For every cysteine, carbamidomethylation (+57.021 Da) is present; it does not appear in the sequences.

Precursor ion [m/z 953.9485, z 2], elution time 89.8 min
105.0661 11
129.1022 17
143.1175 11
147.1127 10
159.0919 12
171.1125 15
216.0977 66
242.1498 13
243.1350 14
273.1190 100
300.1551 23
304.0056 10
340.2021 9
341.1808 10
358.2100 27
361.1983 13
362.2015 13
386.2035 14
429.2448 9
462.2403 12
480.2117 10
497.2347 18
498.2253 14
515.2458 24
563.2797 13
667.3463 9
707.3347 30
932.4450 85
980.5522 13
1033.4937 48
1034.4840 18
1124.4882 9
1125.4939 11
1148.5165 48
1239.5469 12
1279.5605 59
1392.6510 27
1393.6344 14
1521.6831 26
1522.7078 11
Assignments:
147.1127 → y(1)
563.2797 → y(4)
707.3347 → y(6)
932.4450 → y(8)
1033.4937 → y(9)
1148.5165 → y(10)
1279.5605 → y(11)
1392.6510 → y(12)
1521.6831 → y(13)
216.0977 → b(2)
273.1190 → b(3)
386.2035 → b(4)
515.2458 → b(5)
129.1022 → y(1)-H2O
497.2347 → b(5)-H2O
358.2100 → a(4)
143.1175 → int GI-CO
171.1125 → int GI
243.1350 → int IE
300.1551 → int GIE
159.0919 → W immonium
Match: SQGIEIMDTPQGSTWEK
Estimated confidence: near certain
Modified residues: none
Calculated monoisotopic mass: 1905.8778 Da
Precursor error: +2.4 ppm
Backbone bonds with an ion: 11 of 16
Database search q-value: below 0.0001
Taxon: Helicobacter cinaedi
Neutral mass: 1905.882 Da

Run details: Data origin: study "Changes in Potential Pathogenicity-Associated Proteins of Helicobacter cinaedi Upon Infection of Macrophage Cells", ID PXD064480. Sample organism: Helicobacter cinaedi CCUG 18818 = ATCC BAA-847. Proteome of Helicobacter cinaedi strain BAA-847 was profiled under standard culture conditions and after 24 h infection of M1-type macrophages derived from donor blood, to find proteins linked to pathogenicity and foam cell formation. The protein sample was treated with trypsin for digestion. Tandem mass spectra were obtained on Q Exactive HF.